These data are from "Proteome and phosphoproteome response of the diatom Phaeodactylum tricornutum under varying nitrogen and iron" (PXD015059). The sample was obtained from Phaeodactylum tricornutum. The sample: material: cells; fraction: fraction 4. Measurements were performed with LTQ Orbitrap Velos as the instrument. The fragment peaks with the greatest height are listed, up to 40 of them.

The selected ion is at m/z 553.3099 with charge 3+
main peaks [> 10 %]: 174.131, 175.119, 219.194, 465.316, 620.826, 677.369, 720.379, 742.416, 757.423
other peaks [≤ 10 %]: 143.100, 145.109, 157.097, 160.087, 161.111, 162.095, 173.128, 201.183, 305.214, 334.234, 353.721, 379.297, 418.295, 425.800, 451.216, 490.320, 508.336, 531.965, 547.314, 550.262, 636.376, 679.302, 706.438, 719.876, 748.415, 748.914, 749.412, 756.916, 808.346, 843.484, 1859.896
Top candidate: (itraq8)-IK(itraq8)EEYPDR
Confidence: good, 90%
Alternatives: n/a
Modifications: an iTRAQ 8-plex tag on the N-terminus and an iTRAQ 8-plex tag on K2 | Chemical formula: C60[13C]14H120N18[15N]2O22 | Precursor mass error: -13.1 ppm | Backbone bonds with an ion: 6 of 7 | Order not shown by the fragments: P6-D7
Marked peaks:
175.119  y1
305.214  cleaved tag
418.295  b1
425.800  b2^2
490.320  b3^2
547.314  precursor-H2O^3
550.262  y4
620.826  y7^2
636.376  b5^2
679.302  y5
742.416  b7^2
808.346  y6